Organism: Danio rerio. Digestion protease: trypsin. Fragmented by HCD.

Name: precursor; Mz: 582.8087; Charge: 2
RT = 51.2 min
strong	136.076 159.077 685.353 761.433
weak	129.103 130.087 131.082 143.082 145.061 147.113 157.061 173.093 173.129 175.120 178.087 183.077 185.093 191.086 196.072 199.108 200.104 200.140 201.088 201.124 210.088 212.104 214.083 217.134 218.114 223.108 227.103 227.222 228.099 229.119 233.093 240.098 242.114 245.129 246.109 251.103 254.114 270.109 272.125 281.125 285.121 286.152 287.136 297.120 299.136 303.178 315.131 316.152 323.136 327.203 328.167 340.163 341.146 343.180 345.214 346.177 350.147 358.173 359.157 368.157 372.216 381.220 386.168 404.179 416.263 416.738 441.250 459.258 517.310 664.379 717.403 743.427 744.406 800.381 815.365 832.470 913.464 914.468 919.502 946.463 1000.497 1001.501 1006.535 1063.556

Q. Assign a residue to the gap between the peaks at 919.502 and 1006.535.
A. That is a gap of 87.033, so it matches serine (S) (residue mass 87.032).

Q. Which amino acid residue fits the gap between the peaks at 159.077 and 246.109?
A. It works out to 87.032, which fits serine (S) (residue mass 87.032).

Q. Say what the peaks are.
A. 175.120 [y1]; 303.178 [y2]; 416.263 [y3]; 517.310 [y4]; 664.379 [y5]; 761.433 [y6]; 381.220 [y6 2+]; 832.470 [y7]; 416.738 [y7 2+]; 919.502 [y8]; 1006.535 [y9]; 1063.556 [y10]; 159.077 [b2]; 246.109 [b3]; 404.179 [b5]; 286.152 [y2-NH3]; 743.427 [y6-H2O]; 744.406 [y6-NH3]; 372.216 [y6-H2O 2+]; 228.099 [b3-H2O]; 315.131 [b4-H2O]; 386.168 [b5-H2O]; 131.082 [a2]; 218.114 [a3]; 145.061 [internal GS]; 217.134 [internal PF-CO]; 245.129 [internal PF]; 328.167 [internal PFT-H2O]; 346.177 [internal PFT]

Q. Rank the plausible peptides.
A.
1. TGSSAPFTLQR (prob. 0.90)
Probable co-eluting peptide: YSLDPENPTK (2+, m/z 582.28): 147.113 [y1]; 251.103 [b2]; 345.214 [y3]; 459.258 [y4]; 685.353 [y6]; 800.381 [y7]; 913.464 [y8]; 1000.497 [y9]